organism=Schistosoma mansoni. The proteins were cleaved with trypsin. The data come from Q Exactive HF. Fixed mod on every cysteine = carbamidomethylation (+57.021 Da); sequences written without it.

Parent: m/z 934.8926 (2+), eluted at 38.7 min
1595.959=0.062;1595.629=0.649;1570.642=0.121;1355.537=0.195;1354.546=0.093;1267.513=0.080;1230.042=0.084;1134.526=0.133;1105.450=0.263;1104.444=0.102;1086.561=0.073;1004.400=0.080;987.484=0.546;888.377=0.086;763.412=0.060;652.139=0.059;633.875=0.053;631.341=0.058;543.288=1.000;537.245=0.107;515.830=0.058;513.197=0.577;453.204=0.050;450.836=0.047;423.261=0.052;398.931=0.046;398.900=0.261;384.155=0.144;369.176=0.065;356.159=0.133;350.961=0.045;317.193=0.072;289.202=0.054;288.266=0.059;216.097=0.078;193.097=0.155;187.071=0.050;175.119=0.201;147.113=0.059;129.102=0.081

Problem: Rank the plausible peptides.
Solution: EGLSQSYTN(deam)DDDPEAAR
Confidence: 0.95

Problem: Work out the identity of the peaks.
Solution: 175.119 = y1 +R; 317.193 = y3 +AA; 543.288 = y5 +PE; 888.377 = y8 +DDD; 1104.444 = y10 +TN(deam); 1267.513 = y11 +Y; 1354.546 = y12 +S; 187.071 = b2 +EG; 369.176 = b4-H2O

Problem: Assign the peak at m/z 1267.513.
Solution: m/z 1267.513 corresponds to y11, i.e. the last 11 residues (YTNDDDPEAAR), charge 1+.

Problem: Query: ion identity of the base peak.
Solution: The m/z 543.288 peak is y5, meaning the last 5 residues (PEAAR), charge 1+.

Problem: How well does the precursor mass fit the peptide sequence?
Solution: Since the calculated m/z is 934.8927, the error works out to -0.1 ppm.

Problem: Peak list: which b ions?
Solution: b2.